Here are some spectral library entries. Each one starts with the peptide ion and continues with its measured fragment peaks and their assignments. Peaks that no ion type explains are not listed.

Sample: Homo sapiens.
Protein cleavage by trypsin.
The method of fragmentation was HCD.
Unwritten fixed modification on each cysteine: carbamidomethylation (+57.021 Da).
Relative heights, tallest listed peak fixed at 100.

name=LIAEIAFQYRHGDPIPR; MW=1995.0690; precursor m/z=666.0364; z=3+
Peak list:
120.081, 1.75 "F immonium"
136.076, 3.41 "Y immonium"
175.120, 3.73 "y(1)+"
199.181, 51.81 "a(2)+"
201.088, 5.41 "internal AE"
215.140, 3.07 "internal EI-CO"
227.176, 21.96 "b(2)+"
243.136, 1.75 "internal EI"
255.146, 4.41 "y(2)-NH3+"
272.173, 4.57 "y(2)+"
298.214, 6.60 "b(3)+"
314.173, 5.56 "internal IAE"
399.262, 3.19 "a(4)+"
427.258, 7.26 "b(4)+"
482.310, 100.00 "y(4)+"
619.824, 2.63 "y(10)++"
693.360, 8.45 "y(11)++"
728.878, 20.81 "y(12)++"
785.419, 10.48 "y(13)++"
785.921, 15.72 "y(13)++ isotope"
849.942, 10.82 "y(14)++"
850.442, 12.33 "y(14)++ isotope"
876.449, 3.13 "y(15)-H2O++"
876.954, 4.17 "y(15)-NH3++"
885.460, 63.48 "y(15)++"
942.002, 5.37 "y(16)++"
Probability: 0.99

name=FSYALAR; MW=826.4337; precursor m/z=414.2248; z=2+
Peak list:
120.081, 100.00 "F immonium"
136.076, 38.04 "Y immonium"
157.133, 5.65 "internal AL-CO"
158.092, 5.15 "y(1)-NH3+"
175.119, 40.19 "y(1)+"
185.129, 5.79 "internal AL"
207.113, 36.01 "a(2)+"
235.108, 13.13 "b(2)+"
246.156, 3.52 "y(2)+"
322.140, 3.20 "internal SYA"
359.241, 14.14 "y(3)+"
430.279, 28.83 "y(4)+"
593.341, 47.44 "y(5)+"
663.356, 4.01 "y(6)-NH3+"
680.375, 44.58 "y(6)+"
Probability: 0.99

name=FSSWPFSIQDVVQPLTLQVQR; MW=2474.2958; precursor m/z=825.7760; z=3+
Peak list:
101.070, 13.15 "Q immonium"
120.081, 23.86 "F immonium"
159.092, 16.20 "W immonium"
175.119, 6.99 "y(1)+"
183.149, 7.72 "internal PL-CO"
201.123, 4.93 "internal SI"
211.143, 7.15 "internal PL"
235.107, 4.97 "b(2)+"
244.093, 7.82 "internal QD"
245.128, 4.45 "internal PF"
304.131, 8.30 "b(3)-H2O+"
322.142, 7.01 "b(3)+"
332.160, 8.36 "internal PFS"
402.250, 6.98 "y(3)+"
477.791, 12.66 "y(8)++"
490.207, 6.20 "b(4)-H2O+"
530.308, 9.45 "y(4)+"
532.818, 13.85 "y(9)-H2O++"
573.303, 5.00 "internal PFSIQ"
643.391, 8.69 "y(5)+"
688.329, 24.84 "internal PFSIQD"
744.439, 23.24 "y(6)+"
857.529, 8.00 "y(7)+"
954.571, 100.00 "y(8)+"
1082.626, 19.34 "y(9)+"
1181.713, 18.44 "y(10)+"
Probability: 0.99

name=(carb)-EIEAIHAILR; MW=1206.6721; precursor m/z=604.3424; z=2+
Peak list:
215.139, 14.04 "internal IE-CO"
243.133, 20.20 "internal IE"
251.149, 5.66 "internal IH"
258.144, 6.35 "a(2)+"
286.139, 34.51 "b(2)+"
288.202, 11.94 "y(2)+"
305.194, 21.14 "y(5)++"
314.169, 11.32 "internal IEA"
361.735, 6.48 "y(6)++"
397.254, 16.49 "y(7)++"
401.287, 11.16 "y(3)+"
415.181, 43.08 "b(3)+"
435.271, 5.08 "internal IHAI"
452.770, 12.67 "y(8)-H2O++"
461.775, 20.66 "y(8)++"
472.324, 39.87 "y(4)+"
486.218, 25.42 "b(4)+"
518.318, 33.61 "y(9)++"
595.829, 24.75 "precursor-NH3++"
609.381, 100.00 "y(5)+"
722.466, 53.03 "y(6)+"
736.365, 4.42 "b(6)+"
793.502, 68.74 "y(7)+"
807.405, 4.57 "b(7)+"
904.535, 4.74 "y(8)-H2O+"
922.544, 70.25 "y(8)+"
1035.630, 12.60 "y(9)+"
Probability: 0.99